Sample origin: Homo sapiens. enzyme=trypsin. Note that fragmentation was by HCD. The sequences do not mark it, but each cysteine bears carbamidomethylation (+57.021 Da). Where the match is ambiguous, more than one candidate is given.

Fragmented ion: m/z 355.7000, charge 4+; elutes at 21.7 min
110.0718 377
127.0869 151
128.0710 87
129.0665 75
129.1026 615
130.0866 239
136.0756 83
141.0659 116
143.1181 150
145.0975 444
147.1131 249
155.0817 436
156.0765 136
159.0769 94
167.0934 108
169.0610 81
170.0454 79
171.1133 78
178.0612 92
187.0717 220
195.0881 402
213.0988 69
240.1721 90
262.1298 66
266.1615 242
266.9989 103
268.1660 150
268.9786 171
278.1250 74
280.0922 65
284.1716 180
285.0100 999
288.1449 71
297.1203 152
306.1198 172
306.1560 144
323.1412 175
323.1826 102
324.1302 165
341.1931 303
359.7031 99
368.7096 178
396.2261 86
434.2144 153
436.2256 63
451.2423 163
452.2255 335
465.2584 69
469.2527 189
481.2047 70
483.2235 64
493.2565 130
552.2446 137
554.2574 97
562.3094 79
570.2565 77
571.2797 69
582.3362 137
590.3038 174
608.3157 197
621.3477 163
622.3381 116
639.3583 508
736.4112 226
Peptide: IKGEQGAPGLQGHK 90%
Modifications: none; Molecular formula: C61H102N20O19; Theoretical neutral mass: 1418.7630 Da; Protein match: Macrophage receptor MARCO (MARCO, Q9UEW3); Residues: 146-159
Marked peaks:
- 147.1131: y1
- 284.1716: y2
- 341.1931: y3
- 469.2527: y4
- 582.3362: y5
- 639.3583: y6
- 736.4112: y7
- 368.7096: y7^2
- 129.1026: y1-18
- 130.0866: y1-17
- 266.1615: y2-18
- 323.1826: y3-18
- 451.2423: y4-18
- 452.2255: y4-17
- 622.3381: y6-17
- 268.1660: int(PGL)
- 396.2261: int(PGLQ)
- 590.3038: int(PGLQGH)
- 110.0718: H immonium